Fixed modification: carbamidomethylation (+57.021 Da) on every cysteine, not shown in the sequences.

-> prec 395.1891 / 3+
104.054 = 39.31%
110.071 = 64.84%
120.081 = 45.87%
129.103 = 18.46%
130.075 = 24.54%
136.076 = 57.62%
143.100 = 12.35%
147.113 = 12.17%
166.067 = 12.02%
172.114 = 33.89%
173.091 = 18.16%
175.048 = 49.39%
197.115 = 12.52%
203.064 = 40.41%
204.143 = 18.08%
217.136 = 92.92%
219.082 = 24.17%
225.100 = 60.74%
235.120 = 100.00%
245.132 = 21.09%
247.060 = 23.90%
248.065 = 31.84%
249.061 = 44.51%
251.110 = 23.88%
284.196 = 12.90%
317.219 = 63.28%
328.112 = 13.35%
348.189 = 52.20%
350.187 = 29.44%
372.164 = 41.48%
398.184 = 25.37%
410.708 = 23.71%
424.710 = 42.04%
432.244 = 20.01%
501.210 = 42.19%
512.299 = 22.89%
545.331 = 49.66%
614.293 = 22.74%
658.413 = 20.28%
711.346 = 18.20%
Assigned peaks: {"y2": 173.091, "b2": 225.100, "b3": 372.164, "b4": 501.210, "b4^2": 251.110, "b5": 614.293, "b6": 711.346, "b7^2": 424.710, "int(PHY)": 398.184, "immonium H": 110.071, "immonium F": 120.081, "immonium Y": 136.076}
Top hit: SHFELPHYPG (very strong, 99%)
Mods: none | Precursor error: -0.3 ppm | Intensity explained: 34% | Backbone bonds with an ion: 7 of 9 | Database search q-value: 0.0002 | Taxon: Homo sapiens | Observed mass: 1182.545 Da | Cleavage: one end was not made by the enzyme | Order not shown by the fragments: S1-H2, P9-G10

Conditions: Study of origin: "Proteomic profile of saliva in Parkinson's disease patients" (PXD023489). Sample source (organism): Homo sapiens. The study asks whether the salivary proteome differs between Parkinson's disease patients and age- and sex-matched healthy controls, as a potential source of biomarkers. Saliva from 24 patients and 15 controls was analysed by label-free LC-MS/MS, and upstream regulators were predicted. Recorded for this sample: material: saliva. Peptides were produced with trypsin as the protease. The experiment used Q Exactive as its mass spectrometer.